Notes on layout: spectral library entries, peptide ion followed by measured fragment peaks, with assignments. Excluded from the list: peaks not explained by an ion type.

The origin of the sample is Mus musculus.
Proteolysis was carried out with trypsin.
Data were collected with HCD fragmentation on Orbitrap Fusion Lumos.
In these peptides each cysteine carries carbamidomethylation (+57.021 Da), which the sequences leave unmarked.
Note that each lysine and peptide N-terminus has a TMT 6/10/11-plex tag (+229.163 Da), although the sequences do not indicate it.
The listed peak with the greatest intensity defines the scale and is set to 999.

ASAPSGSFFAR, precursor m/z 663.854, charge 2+
120.081=729 "immonium F"
158.092=133 "y1-NH3"
175.119=569 "y1"
229.130=137 "y2-NH3"
230.170=999 "cleaved tag"
273.213=313 "a1"
301.208=340 "b1"
360.245=131 "a2"
388.240=424 "b2"
431.282=225 "a3"
459.277=444 "b3"
700.384=181 "b6"
759.421=109 "a7"
769.405=196 "b7-H2O"
787.416=388 "b7"
868.432=301 "y8"
934.484=146 "b8"
1026.501=170 "y10"
ID confidence: 99%

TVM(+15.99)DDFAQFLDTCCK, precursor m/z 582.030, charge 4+
120.081=764 "immonium F"
133.043=142 "immonium C(cam)"
200.103=132 "internal-AQ"
229.118=68 "internal-LD"
230.170=200 "cleaved tag"
231.061=55 "internal-DD"
331.218=139 "b1"
347.171=77 "internal-FAQ"
348.672=74 "y3²⁺"
376.276=651 "y1"
402.291=103 "a2"
430.286=542 "b2"
536.307=967 "y2"
577.322=256 "b3"
628.350=102 "b4-CH4SO"
692.348=146 "b4"
696.337=315 "y3"
743.377=438 "b5-CH4SO"
797.384=232 "y4"
807.375=999 "b5"
890.446=96 "b6-CH4SO"
894.401=151 "y5-H2O"
912.411=290 "y5"
926.448=58 "a6"
954.443=291 "b6"
961.482=77 "b7-CH4SO"
1007.478=66 "b7-H2O"
1025.485=285 "b7"
1089.540=67 "b8-CH4SO"
1153.538=158 "b8"
1172.562=59 "y7"
ID confidence: 99%

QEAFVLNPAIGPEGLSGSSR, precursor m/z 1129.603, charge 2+
175.119=125 "y1"
230.170=426 "cleaved tag"
284.124=92 "internal-GPE"
330.234=206 "a1"
358.229=390 "b1"
459.276=187 "a2"
487.272=616 "b2"
530.314=135 "a3"
558.309=700 "b3"
663.342=336 "y7"
677.382=256 "a4"
705.377=999 "b4"
776.451=173 "a5"
804.446=716 "b5"
889.438=146 "y9"
917.529=402 "b6"
929.435=123 "y10-NH3"
946.459=437 "y10"
1003.577=75 "a7"
1031.573=513 "b7"
1059.544=145 "y11"
1199.664=80 "b9"
1200.665=89 "b9 13C"
1210.618=116 "y13-NH3"
1227.634=695 "y13"
1228.636=832 "y13 13C"
1324.657=123 "y14-NH3"
1341.677=269 "y14"
1342.679=395 "y14 13C"
1454.761=275 "y15"
1455.764=468 "y15 13C"
1553.830=113 "y16"
1700.896=76 "y17"
1771.931=70 "y18"
ID confidence: 99%

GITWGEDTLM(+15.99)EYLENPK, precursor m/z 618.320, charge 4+
136.076=138 "immonium Y"
159.092=159 "immonium W"
187.071=59 "internal-GE"
230.170=142 "cleaved tag"
237.168=184 "y2²⁺"
249.091=35 "internal-M(+15.99)E-CO"
259.075=42 "internal-M(+15.99)E-H2O"
277.086=138 "internal-M(+15.99)E"
287.192=68 "b1"
372.281=95 "a2"
376.276=322 "y1"
390.170=36 "internal-LM(+15.99)E"
400.276=188 "b2"
440.149=92 "internal-M(+15.99)EY"
473.329=999 "y2"
483.313=79 "b3-H2O"
501.324=389 "b3"
587.372=159 "y3"
659.409=74 "a4"
687.403=188 "b4"
698.404=35 "y4-H2O"
716.415=129 "y4"
744.425=213 "b5"
829.498=66 "y5"
845.472=34 "a6"
873.467=127 "b6"
988.494=187 "b7"
1071.531=100 "b8-H2O"
1089.542=145 "b8"
1184.616=45 "b9-H2O"
1202.626=78 "b9"
ID confidence: 99%

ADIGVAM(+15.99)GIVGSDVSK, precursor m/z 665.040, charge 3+
205.064=163 "internal-M(+15.99)G"
219.080=142 "internal-AM(+15.99)"
230.170=436 "cleaved tag"
276.101=136 "internal-AM(+15.99)G"
301.207=101 "b1"
318.148=70 "internal-VAM(+15.99)"
376.276=406 "y1"
416.234=223 "b2"
463.308=853 "y2"
529.318=139 "b3"
562.376=391 "y3"
586.340=645 "b4"
657.413=322 "a5"
677.403=188 "y4"
685.408=999 "b5"
756.445=978 "b6"
764.435=179 "y5"
821.457=779 "y6"
839.482=89 "b7-CH4SO"
896.504=208 "b8-CH4SO"
903.481=210 "b7"
920.525=440 "y7"
960.502=476 "b8"
961.505=544 "b8 13C"
ID confidence: 99%

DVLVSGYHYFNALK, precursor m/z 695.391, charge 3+
120.081=80 "immonium F"
136.075=450 "immonium Y"
230.170=388 "cleaved tag"
273.134=164 "internal-YH-CO"
301.130=105 "internal-YH"
345.197=136 "b1"
376.276=570 "y1"
416.271=58 "a2"
444.266=228 "b2"
489.360=314 "y2"
529.355=59 "a3"
550.801=206 "b8²⁺"
551.302=256 "b8²⁺ 13C"
557.349=458 "b3"
560.397=236 "y3"
656.418=387 "b4"
674.440=432 "y4"
743.450=178 "b5"
782.461=230 "b6-H2O"
800.472=865 "b6"
821.508=584 "y5"
935.540=445 "a7"
963.535=999 "b7"
984.571=280 "y6"
985.575=294 "y6 13C"
ID confidence: 99%